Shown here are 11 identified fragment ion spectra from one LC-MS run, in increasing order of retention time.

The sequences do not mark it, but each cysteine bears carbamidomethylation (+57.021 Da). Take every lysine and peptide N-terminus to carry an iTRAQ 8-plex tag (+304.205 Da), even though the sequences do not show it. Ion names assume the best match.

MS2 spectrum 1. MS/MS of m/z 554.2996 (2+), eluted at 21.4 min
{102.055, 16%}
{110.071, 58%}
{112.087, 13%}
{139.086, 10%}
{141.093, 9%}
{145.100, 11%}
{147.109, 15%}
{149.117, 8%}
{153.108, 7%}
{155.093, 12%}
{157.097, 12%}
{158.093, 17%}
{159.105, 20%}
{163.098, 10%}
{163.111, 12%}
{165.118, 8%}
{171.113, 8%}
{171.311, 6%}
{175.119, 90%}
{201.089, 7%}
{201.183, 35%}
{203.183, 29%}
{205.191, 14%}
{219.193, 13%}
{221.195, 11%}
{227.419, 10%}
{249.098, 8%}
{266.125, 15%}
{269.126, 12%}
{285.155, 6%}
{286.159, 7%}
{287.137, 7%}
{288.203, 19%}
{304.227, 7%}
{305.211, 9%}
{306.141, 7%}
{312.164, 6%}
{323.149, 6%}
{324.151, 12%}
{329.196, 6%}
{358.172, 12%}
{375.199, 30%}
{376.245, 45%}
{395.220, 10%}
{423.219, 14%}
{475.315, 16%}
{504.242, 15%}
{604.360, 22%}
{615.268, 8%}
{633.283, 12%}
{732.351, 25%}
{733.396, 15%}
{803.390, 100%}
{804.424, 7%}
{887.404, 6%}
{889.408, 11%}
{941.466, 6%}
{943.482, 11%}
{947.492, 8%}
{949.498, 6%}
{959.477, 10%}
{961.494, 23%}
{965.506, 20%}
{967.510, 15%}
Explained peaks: 175.119 y1, 375.199 y3, 504.242 y4, 633.283 y5, 732.351 y6, 376.245 b1, 475.315 b2, 604.360 b3, 733.396 b4, 158.093 y1-NH3, 287.137 y2-NH3, 358.172 y3-NH3, 615.268 y5-H2O, 102.055 imm(E), 112.087 imm(R-NH3), 305.211 intact tag
Plausible peptides: {"AVEEAER": "strong, 95%"}
Modifications: only the fixed ones | Bonds covered: 5 of 6 | Precursor neutral mass: 1106.585 Da

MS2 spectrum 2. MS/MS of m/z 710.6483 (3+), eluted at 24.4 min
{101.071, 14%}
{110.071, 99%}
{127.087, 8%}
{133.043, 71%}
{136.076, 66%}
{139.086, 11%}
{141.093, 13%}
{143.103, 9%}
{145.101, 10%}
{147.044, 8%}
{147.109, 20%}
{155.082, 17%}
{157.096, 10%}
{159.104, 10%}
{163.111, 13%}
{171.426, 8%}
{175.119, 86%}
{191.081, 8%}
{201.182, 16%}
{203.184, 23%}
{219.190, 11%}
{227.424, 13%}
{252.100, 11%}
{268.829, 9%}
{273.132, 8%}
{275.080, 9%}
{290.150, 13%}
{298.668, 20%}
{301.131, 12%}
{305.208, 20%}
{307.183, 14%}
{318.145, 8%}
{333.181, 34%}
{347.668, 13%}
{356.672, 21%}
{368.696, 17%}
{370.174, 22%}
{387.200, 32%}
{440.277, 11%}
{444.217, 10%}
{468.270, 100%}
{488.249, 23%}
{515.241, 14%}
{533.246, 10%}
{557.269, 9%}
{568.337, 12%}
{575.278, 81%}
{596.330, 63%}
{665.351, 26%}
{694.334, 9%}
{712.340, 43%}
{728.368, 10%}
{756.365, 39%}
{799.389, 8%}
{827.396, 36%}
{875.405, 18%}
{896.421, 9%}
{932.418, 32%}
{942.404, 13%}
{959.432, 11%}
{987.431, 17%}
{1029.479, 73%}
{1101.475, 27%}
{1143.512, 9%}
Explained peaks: 175.119 y1, 290.150 y2, 387.200 y3, 488.249 y4, 575.278 y5, 712.340 y6, 356.672 y6^2, 875.405 y7, 932.418 y8, 1029.479 y9, 515.241 y9^2, 1143.512 y10, 468.270 b1, 596.330 b2, 756.365 b3, 827.396 b4, 987.431 b5, 1101.475 b6, 370.174 y3-NH3, 557.269 y5-H2O, 694.334 y6-H2O, 347.668 y6-H2O^2, 440.277 a1, 568.337 a2, 728.368 a3, 959.432 a5, 127.087 PG-CO internal, 155.082 PG internal, 275.080 CN internal, 301.131 YH internal, 318.145 PGY internal, 101.071 imm(Q), 110.071 imm(H), 133.043 imm(C(cam)), 136.076 imm(Y)
Plausible peptides: {"YQCACNPGYHSTPDR": "very strong, 99%"}
Modifications: only the fixed ones | Bonds covered: 14 of 14 | Precursor neutral mass: 2128.923 Da

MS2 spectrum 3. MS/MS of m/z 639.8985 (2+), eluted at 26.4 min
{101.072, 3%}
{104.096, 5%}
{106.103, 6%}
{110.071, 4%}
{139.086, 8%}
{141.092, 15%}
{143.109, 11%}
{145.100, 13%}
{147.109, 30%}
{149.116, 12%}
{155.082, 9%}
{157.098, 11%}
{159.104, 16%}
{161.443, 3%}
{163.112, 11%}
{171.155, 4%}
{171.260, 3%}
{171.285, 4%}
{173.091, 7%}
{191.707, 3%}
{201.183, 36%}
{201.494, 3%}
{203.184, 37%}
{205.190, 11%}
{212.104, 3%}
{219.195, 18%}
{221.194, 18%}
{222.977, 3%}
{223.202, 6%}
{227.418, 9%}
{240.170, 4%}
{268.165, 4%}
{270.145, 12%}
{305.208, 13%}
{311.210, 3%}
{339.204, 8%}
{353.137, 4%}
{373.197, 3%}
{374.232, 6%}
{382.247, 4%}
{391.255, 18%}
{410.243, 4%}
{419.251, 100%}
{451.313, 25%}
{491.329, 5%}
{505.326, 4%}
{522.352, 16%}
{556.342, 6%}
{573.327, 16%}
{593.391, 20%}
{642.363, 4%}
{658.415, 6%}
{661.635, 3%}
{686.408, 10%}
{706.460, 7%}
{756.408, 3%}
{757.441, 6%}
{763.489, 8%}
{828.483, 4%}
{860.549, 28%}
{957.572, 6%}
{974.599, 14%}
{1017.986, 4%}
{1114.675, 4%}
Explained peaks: 451.313 y1, 522.352 y2, 593.391 y3, 706.460 y4, 763.489 y5, 382.247 y5^2, 860.549 y6, 419.251 b1, 573.327 b3, 686.408 b4, 757.441 b5, 828.483 b6, 505.326 y2-NH3, 391.255 a1, 658.415 a4, 268.165 PGI internal, 305.208 intact tag
Plausible peptides: {"NPGIAAK": "very strong, 99%"}
Modifications: only the fixed ones | Bonds covered: 6 of 6 | Precursor neutral mass: 1277.782 Da

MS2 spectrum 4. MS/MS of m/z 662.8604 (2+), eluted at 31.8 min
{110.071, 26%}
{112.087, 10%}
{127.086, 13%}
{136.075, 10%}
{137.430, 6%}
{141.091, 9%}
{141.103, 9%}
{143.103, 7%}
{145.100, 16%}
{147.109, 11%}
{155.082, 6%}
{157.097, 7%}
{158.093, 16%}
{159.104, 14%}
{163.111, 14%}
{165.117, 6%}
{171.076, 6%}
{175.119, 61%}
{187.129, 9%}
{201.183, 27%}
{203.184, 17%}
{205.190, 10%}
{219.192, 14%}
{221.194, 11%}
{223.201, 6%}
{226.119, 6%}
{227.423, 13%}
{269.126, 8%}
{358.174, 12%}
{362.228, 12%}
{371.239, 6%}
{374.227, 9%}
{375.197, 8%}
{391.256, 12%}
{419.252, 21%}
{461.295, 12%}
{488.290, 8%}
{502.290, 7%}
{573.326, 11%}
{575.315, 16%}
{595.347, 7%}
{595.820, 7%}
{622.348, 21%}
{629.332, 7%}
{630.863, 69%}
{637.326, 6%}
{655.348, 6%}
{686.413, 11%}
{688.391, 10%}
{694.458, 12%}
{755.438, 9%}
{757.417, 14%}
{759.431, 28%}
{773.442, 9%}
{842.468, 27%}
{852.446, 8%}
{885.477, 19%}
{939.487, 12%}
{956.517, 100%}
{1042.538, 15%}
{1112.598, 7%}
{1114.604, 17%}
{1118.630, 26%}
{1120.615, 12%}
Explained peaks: 175.119 y1, 375.197 y3, 488.290 y4, 575.315 y5, 688.391 y6, 759.431 y7, 419.252 b1, 637.326 b3, 158.093 y1-NH3, 358.174 y3-NH3, 842.468 y8-CH4SO, 502.290 b2-CH4SO, 573.326 b3-CH4SO, 686.413 b4-CH4SO, 773.442 b5-CH4SO, 391.256 a1, 630.863 precursor-CH4SO^2, 112.087 imm(R-NH3)
Plausible peptides: {"NM(+15.99)ALSIAER": "very strong, 99%"}
Modifications: oxidation on M2 | Bonds covered: 7 of 8 | Source protein: Nuclear pore complex protein Nup93 (NUP93, A0A8C2RNI1) | Precursor neutral mass: 1323.706 Da

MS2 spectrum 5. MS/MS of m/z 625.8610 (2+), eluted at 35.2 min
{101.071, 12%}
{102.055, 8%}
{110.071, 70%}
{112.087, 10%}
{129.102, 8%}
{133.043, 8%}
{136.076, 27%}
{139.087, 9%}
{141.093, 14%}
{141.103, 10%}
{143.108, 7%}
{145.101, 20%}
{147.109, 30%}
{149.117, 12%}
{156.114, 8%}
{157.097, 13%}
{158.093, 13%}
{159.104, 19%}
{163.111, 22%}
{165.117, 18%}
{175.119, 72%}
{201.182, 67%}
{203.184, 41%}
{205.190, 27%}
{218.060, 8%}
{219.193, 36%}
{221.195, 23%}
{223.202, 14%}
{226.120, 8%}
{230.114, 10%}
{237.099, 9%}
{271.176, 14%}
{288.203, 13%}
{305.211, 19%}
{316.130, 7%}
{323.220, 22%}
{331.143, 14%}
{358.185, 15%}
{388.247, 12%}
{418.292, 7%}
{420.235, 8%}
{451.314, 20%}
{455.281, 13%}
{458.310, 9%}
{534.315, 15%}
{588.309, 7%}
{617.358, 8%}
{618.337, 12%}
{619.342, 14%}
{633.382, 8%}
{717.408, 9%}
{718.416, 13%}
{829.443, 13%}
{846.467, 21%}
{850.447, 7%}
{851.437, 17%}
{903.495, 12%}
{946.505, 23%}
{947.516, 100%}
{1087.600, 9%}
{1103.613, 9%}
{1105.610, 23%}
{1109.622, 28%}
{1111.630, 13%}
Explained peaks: 175.119 y1, 288.203 y2, 458.310 y4, 618.337 y5, 717.408 y6, 534.315 b2, 633.382 b3, 850.447 b5, 158.093 y1-NH3, 271.176 y2-NH3, 946.505 b6-NH3, 617.358 precursor-NH3^2, 101.071 imm(Q), 112.087 imm(R-NH3), 133.043 imm(C(cam)), 305.211 intact tag
Plausible peptides: {"TQVCGILR": "very strong, 98%"}
Modifications: only the fixed ones | Bonds covered: 6 of 7 | Source protein: Glucose-6-phosphate 1-dehydrogenase (G6PD, A0A452ENU2) | Precursor neutral mass: 1249.707 Da

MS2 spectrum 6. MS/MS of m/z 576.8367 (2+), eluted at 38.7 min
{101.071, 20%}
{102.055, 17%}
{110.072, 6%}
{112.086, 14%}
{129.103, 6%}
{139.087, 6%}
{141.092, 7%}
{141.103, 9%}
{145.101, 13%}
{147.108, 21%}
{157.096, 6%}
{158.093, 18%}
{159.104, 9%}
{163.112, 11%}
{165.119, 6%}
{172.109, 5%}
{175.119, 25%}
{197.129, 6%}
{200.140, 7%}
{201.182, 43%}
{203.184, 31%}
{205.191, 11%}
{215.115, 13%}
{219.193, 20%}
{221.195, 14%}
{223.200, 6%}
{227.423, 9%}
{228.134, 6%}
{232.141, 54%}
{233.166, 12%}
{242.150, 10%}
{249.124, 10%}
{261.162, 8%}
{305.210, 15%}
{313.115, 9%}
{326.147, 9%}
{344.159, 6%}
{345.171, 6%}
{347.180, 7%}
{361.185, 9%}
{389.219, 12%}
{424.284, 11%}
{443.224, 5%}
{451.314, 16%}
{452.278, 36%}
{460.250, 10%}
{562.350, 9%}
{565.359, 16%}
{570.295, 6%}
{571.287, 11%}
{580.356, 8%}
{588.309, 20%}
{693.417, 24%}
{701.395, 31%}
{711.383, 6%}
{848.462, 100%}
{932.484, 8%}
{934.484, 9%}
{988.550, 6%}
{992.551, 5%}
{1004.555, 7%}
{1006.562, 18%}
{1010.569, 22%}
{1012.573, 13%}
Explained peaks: 175.119 y1, 232.141 y2, 361.185 y3, 460.250 y4, 588.309 y5, 701.395 y6, 452.278 b1, 565.359 b2, 693.417 b3, 158.093 y1-NH3, 215.115 y2-NH3, 344.159 y3-NH3, 443.224 y4-NH3, 570.295 y5-H2O, 571.287 y5-NH3, 424.284 a1, 101.071 imm(Q), 102.055 imm(E), 112.086 imm(R-NH3), 305.210 intact tag
Plausible peptides: {"FLQVEGR": "very strong, 99%"}
Modifications: only the fixed ones | Bonds covered: 6 of 6 | Precursor neutral mass: 1151.659 Da

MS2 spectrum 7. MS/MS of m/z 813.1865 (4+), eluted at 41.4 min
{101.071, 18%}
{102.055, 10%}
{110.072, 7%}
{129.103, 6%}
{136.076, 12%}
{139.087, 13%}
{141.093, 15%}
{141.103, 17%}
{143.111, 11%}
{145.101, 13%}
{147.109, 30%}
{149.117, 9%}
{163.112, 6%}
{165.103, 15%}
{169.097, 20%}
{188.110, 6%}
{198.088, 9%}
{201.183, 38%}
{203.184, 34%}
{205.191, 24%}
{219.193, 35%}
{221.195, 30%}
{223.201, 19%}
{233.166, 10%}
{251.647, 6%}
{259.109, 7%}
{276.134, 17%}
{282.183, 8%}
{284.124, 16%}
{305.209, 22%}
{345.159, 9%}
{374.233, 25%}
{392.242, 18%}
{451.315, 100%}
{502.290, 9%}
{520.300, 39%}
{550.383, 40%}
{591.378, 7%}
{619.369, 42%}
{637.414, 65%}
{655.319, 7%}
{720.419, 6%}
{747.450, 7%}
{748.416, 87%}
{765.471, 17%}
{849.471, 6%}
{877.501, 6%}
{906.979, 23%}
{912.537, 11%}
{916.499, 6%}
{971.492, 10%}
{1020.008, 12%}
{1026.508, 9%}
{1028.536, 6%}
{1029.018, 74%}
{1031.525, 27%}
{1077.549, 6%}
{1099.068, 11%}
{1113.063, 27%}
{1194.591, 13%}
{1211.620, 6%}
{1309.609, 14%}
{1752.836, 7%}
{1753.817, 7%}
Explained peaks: 451.315 y1, 550.383 y2, 637.414 y3, 765.471 y4, 912.537 y5, 392.242 b1, 520.300 b2, 619.369 b3, 748.416 b4, 916.499 b6, 1031.525 b7, 1194.591 b8, 849.471 b10^2, 906.979 b11^2, 971.492 b12^2, 1029.018 b13^2, 1077.549 b14^2, 1113.063 b15^2, 374.233 y4-H2O^2, 502.290 b2-H2O, 1020.008 b13-H2O^2, 591.378 a3, 720.419 a4, 141.103 PA-CO internal, 169.097 PA internal, 276.134 FQ internal, 284.124 PAD internal, 101.071 imm(Q), 102.055 imm(E), 136.076 imm(Y), 305.209 intact tag
Plausible peptides: {"SQVEPADYKADEDPALFQSVK": "very strong, 99%"}
Modifications: only the fixed ones | Bonds covered: 18 of 20 | Source protein: Phosphatidylinositol transfer protein beta isoform (PITPNB, A0A8C2R903) | Precursor neutral mass: 3248.717 Da

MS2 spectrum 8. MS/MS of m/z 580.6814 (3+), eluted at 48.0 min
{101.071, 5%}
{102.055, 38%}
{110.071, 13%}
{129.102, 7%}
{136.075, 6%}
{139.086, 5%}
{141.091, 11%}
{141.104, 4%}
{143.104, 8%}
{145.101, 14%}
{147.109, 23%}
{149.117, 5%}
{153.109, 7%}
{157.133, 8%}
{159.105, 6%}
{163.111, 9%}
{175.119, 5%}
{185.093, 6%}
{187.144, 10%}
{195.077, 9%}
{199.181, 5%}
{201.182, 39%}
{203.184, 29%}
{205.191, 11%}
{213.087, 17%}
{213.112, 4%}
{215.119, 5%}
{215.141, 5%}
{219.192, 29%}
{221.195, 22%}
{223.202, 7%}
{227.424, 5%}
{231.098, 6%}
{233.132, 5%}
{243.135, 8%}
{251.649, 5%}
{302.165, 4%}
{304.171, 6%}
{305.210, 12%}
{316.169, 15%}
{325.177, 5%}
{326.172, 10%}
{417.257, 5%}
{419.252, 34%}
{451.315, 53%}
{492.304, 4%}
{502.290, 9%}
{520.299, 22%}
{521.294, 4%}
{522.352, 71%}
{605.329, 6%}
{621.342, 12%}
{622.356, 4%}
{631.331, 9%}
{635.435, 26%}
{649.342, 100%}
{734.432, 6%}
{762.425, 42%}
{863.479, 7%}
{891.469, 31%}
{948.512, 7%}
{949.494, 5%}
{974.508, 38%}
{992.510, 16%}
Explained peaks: 451.315 y1, 522.352 y2, 635.435 y3, 419.252 b1, 520.299 b2, 649.342 b3, 762.425 b4, 891.469 b5, 992.510 b6, 502.290 b2-H2O, 631.331 b3-H2O, 974.508 b6-H2O, 492.304 a2, 621.342 a3, 734.432 a4, 213.087 TE-H2O internal, 231.098 TE internal, 102.055 imm(E), 305.210 intact tag
Plausible peptides: {"NTELETLLAK": "very strong, 99%"}
Modifications: only the fixed ones | Bonds covered: 9 of 9 | Precursor neutral mass: 1739.022 Da

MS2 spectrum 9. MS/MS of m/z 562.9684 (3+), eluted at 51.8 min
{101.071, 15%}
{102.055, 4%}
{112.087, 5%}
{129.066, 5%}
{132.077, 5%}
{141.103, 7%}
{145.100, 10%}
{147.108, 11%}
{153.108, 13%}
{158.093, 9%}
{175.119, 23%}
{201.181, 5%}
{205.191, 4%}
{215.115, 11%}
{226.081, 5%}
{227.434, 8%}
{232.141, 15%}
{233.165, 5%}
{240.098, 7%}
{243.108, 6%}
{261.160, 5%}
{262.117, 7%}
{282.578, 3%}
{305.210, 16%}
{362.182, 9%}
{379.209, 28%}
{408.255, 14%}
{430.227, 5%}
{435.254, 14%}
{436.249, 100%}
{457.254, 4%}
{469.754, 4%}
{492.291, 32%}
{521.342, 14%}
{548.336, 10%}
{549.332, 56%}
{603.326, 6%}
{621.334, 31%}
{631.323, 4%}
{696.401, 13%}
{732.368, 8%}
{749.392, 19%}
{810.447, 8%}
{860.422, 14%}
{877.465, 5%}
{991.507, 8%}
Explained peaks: 175.119 y1, 232.141 y2, 379.209 y3, 492.291 y4, 621.334 y5, 749.392 y6, 877.465 y7, 991.507 y8, 436.249 b1, 549.332 b2, 696.401 b3, 810.447 b4, 158.093 y1-NH3, 215.115 y2-NH3, 362.182 y3-NH3, 603.326 y5-H2O, 732.368 y6-NH3, 860.422 y7-NH3, 430.227 y7-H2O^2, 408.255 a1, 521.342 a2, 233.165 LF-CO internal, 243.108 NQ internal, 261.160 LF internal, 262.117 FN internal, 101.071 imm(Q), 102.055 imm(E), 112.087 imm(R-NH3), 305.210 intact tag
Plausible peptides: {"MLFNQQELFGR": "very strong, 99%"}
Modifications: only the fixed ones | Bonds covered: 10 of 10 | Precursor neutral mass: 1685.883 Da

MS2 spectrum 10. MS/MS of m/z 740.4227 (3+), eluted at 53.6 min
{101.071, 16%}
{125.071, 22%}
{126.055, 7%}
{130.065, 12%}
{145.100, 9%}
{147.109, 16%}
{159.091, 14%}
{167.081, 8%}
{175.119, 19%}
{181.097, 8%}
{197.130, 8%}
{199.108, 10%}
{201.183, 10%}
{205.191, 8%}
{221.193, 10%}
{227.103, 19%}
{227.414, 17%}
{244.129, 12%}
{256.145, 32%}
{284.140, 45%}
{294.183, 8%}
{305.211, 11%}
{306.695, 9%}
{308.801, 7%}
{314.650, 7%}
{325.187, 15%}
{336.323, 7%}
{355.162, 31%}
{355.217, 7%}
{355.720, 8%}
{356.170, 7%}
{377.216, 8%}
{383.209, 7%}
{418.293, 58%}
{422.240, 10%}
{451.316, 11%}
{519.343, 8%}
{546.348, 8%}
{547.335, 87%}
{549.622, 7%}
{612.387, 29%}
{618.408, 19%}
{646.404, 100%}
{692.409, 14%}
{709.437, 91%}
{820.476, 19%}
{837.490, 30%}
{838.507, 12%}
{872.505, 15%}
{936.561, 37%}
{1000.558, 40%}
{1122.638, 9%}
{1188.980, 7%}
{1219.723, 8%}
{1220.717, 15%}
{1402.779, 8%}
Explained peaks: 175.119 y1, 612.387 y5, 306.695 y5^2, 709.437 y6, 355.217 y6^2, 837.490 y7, 936.561 y8, 1122.638 y9, 418.293 b1, 547.335 b2, 646.404 b3, 872.505 b5, 1000.558 b6, 692.409 y6-NH3, 820.476 y7-NH3, 519.343 a2, 618.408 a3, 199.108 PE-CO internal, 227.103 PE internal, 256.145 PW-CO internal, 284.140 PW internal, 294.183 PPV internal, 325.187 VQP internal, 355.162 PEQ internal, 383.209 PWV internal, 422.240 VQPP internal, 101.071 imm(Q), 159.091 imm(W), 305.211 intact tag
Plausible peptides: {"LEVPEQPWVQPPVQLR": "very strong, 99%"}
Modifications: only the fixed ones | Bonds covered: 11 of 15 | Source protein: WD repeat-containing protein 81 (WDR81, A0A452G9D8) | Precursor neutral mass: 2218.246 Da

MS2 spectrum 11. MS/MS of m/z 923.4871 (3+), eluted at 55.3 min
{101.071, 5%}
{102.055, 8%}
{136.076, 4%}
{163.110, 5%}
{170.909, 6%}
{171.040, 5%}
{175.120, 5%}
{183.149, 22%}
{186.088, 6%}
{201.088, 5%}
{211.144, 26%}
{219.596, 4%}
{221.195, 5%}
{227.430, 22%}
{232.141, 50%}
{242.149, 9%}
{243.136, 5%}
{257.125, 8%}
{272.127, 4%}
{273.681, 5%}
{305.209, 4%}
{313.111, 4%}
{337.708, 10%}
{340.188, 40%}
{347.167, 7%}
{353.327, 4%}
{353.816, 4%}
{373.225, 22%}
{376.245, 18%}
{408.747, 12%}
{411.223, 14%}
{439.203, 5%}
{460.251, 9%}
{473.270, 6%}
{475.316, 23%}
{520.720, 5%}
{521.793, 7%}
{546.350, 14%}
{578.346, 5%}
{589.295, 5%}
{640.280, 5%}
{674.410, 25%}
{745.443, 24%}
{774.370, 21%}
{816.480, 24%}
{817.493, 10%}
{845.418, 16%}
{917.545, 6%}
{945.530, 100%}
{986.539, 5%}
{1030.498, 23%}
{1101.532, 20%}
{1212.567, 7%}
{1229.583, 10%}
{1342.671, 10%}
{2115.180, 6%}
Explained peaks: 175.120 y1, 232.141 y2, 347.167 y3, 460.251 y4, 589.295 y5, 774.370 y7, 845.418 y8, 1030.498 y10, 1101.532 y11, 1229.583 y12, 1342.671 y13, 376.245 b1, 475.316 b2, 546.350 b3, 674.410 b4, 745.443 b5, 816.480 b6, 945.530 b7, 1212.567 y12-NH3, 183.149 PL-CO internal, 186.088 GQ internal, 201.088 AE internal, 211.144 PL internal, 242.149 LQ internal, 243.136 LE internal, 257.125 QAG internal, 340.188 EPL internal, 411.223 AEPL internal, 101.071 imm(Q), 102.055 imm(E)
Plausible peptides: {"AVAQAAEPLEAALQAGQAGQELDGR": "very strong, 99%"}
Modifications: only the fixed ones | Bonds covered: 18 of 24 | Precursor neutral mass: 2767.439 Da

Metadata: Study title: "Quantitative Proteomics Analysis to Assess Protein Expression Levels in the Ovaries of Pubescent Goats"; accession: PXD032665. Species sampled: Capra hircus. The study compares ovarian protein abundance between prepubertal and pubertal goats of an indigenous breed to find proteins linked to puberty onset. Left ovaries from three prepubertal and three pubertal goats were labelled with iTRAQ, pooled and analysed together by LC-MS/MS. The peptides come from proteins digested with trypsin. MS/MS acquired on Q Exactive HF.